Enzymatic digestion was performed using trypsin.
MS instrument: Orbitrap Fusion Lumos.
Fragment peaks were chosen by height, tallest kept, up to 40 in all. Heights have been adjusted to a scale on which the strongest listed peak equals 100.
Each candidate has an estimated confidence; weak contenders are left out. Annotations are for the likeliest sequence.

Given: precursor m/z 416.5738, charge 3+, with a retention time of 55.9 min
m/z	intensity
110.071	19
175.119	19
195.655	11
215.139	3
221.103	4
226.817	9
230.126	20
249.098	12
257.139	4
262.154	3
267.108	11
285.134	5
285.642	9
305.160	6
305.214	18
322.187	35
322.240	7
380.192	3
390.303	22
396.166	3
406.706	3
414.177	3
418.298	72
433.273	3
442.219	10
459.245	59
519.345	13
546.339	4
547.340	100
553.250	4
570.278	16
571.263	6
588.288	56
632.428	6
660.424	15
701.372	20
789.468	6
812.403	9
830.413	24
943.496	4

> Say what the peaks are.
175.12: y1 | 322.19: y2 | 459.25: y3 | 230.13: y3++ | 588.29: y4 | 701.37: y5 | 830.41: y6 | 418.30: b1 | 547.34: b2 | 660.42: b3 | 789.47: b4 | 305.16: y2-NH3 | 442.22: y3-NH3 | 570.28: y4-H2O | 571.26: y4-NH3 | 285.64: y4-H2O++ | 812.40: y6-H2O | 406.71: y6-H2O++ | 390.30: a1 | 519.35: a2 | 632.43: a3 | 249.10: internal EH-H2O | 257.14: internal HF-CO | 267.11: internal EH | 285.13: internal HF | 380.19: internal IEH | 396.17: internal EHF-H2O | 414.18: internal EHF | 110.07: immonium H | 305.21: cleaved tag

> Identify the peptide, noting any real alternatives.
[+304.2071]-IEIEHFR
Confidence: 0.99

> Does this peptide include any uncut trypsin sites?
No missed sites.

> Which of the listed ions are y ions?
y1, y2, y3, y4, y5 and y6.

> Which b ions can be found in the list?
b1, b2, b3 and b4.

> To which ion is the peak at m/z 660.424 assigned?
The ion b3 gives the peak at m/z 660.424; it corresponds to the first 3 residues (IEI), charge 1+.